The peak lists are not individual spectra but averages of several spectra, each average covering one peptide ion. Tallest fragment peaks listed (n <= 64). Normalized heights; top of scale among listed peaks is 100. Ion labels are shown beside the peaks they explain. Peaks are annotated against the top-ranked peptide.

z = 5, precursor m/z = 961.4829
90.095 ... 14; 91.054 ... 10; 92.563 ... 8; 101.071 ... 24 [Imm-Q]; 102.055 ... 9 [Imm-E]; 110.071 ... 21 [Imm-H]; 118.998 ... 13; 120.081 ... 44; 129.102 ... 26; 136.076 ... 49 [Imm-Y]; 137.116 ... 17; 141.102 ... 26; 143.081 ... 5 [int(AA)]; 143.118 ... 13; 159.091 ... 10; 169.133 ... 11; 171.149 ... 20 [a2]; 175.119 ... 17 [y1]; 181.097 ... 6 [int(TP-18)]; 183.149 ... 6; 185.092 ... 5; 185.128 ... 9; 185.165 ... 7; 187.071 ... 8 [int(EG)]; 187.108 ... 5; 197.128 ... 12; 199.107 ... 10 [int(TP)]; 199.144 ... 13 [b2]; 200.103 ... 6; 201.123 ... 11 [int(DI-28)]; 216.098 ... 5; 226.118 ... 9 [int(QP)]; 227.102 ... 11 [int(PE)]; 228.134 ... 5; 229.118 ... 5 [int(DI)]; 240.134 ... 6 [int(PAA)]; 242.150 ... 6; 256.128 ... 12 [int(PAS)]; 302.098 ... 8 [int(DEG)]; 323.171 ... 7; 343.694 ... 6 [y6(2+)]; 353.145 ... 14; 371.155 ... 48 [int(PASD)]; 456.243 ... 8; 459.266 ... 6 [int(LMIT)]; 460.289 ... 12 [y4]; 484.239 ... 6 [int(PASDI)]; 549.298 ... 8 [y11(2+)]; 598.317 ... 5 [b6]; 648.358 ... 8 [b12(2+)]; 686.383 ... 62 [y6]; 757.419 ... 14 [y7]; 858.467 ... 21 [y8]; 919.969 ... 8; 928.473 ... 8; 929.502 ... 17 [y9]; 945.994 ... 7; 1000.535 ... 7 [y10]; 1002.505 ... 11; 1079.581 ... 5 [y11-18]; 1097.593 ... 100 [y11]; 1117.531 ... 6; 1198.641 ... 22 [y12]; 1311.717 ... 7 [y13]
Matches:
1. VVNDGIKYVIGHLC(+57.02)SSSTQPASDIYEDEGILMITPAATAPELTAR [0.90]
Share of listed intensity explained: 65%
Cleavages seen: 13 of 44
From protein: Leu/Ile/Val-binding protein (livJ, P0AD96)
Location: 88-132
Protein's organism: Escherichia coli
Order not fixed by the main ion series: N3-I6, K7-H12, L13-M32, P40-E41, L42-A44

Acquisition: This sample is of Escherichia coli origin. MS2 fragmentation method: HCD.